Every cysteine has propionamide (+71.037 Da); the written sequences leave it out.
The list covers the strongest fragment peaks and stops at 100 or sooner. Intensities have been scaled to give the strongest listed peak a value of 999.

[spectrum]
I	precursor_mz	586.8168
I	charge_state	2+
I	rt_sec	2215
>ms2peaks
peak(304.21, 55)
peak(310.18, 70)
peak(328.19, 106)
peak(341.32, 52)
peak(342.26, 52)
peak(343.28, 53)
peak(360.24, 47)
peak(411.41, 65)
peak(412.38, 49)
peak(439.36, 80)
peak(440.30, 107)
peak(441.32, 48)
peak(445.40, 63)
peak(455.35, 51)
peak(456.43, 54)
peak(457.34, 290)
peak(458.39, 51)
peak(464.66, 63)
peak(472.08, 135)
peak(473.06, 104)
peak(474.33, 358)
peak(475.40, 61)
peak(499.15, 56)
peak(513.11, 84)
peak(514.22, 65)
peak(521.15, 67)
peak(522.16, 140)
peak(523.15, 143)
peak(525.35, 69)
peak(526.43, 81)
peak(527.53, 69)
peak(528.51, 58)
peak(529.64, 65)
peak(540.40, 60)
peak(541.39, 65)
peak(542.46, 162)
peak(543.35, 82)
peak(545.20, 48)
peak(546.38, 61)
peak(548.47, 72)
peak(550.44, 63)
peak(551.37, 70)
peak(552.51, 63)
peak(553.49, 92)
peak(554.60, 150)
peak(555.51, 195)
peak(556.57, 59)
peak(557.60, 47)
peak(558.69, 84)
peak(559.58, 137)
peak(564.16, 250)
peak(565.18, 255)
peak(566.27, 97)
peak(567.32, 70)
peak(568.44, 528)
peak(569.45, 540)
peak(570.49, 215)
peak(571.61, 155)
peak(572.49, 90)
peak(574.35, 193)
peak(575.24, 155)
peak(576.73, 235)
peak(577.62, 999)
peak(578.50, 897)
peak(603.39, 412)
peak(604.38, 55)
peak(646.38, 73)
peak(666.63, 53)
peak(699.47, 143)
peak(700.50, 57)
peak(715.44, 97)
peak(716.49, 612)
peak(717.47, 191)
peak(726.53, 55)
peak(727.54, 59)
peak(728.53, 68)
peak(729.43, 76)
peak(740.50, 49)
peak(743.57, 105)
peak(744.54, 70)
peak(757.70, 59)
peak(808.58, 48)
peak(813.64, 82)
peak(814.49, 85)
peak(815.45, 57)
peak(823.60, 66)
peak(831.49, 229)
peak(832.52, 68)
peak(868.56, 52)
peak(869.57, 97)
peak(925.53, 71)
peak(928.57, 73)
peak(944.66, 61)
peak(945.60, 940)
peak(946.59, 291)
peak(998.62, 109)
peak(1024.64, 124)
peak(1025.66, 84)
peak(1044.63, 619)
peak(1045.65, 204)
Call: KVNDIEGIER
Chance of being right: 0.99
Mods: none | Monoisotopic mass: 1171.6197 Da | Precursor mass error: -0.6 ppm | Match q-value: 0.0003 | Source protein: tRNA-2-methylthio-N(6)-dimethylallyladenosine synthase (miaB, Q187U6) | Observed mass: 1171.619 Da
Fragment ions:
304.21 → y2
439.36 → b4-H2O
440.30 → b4-NH3
456.43 → y4-H2O
457.34 → b4
458.39 → b4 iso1
474.33 → y4
475.40 → y4 iso1
523.15 → y9^2+
542.46 → a5
577.62 → parent-H2O^2+
603.39 → y5
604.38 → y5 iso1
699.47 → b6
700.50 → b6 iso1
716.49 → y6
717.47 → y6 iso1
728.53 → a7
814.49 → y7-NH3
815.45 → y7-NH3 iso1
831.49 → y7
832.52 → y7 iso1
869.57 → b8
928.57 → y8-NH3
945.60 → y8
946.59 → y8 iso1
998.62 → b9
1044.63 → y9
1045.65 → y9 iso1

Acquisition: Taxon: Clostridioides difficile 630. Cytosolic protein from sonicated cells, 14N sample mixed 1:1 with 15N heavy standard, SDS-PAGE with 10 gel slices, in-gel trypsin digestion, iRT peptides; nanoLC C18 80 min gradient, LTQ Orbitrap Velos Pro, top-20 DDA. Sample conditions: strain: 630Δerm; material: cells; extract: cytosolic protein fraction; medium: brain heart infusion (BHI) complex medium; time: late exponential phase; internal standard: 15N-labelled cells grown on 15N-CDCM. Digestion enzyme: trypsin. The measurements used LTQ Orbitrap Velos as the mass spectrometer and CID for fragmentation. Fragment tolerance: 0.5 m/z.